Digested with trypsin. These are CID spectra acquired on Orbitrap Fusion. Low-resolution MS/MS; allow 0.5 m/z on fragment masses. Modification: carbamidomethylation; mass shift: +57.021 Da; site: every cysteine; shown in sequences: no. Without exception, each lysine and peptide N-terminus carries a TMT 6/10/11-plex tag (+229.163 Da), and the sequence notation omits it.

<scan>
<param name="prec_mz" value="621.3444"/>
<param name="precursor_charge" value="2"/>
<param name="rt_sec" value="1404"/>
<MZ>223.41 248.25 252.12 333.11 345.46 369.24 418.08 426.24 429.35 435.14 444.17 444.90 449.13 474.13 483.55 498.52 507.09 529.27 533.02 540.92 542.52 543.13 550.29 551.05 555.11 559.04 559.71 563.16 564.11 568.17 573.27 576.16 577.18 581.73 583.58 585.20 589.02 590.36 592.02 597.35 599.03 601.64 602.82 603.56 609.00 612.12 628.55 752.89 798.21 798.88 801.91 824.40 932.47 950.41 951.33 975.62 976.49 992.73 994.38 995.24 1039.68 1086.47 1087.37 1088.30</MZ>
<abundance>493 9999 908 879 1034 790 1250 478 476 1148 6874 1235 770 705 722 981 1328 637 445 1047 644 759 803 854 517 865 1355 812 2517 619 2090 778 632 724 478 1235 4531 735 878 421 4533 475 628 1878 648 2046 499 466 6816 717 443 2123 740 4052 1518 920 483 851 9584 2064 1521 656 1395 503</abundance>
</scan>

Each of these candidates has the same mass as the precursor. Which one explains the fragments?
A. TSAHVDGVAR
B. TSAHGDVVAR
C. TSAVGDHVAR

Option B: TSAHGDVVAR. The b and y ions that match come to 5 for A, 8 for B and 6 for C.

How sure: 90%
What each peak is:
- y4, 444.17
- b6, 798.21
- y8, 824.40
- parent-H2O++, 612.12
- b2, 418.08
- y5, 559.04
- y4-H2O, 426.24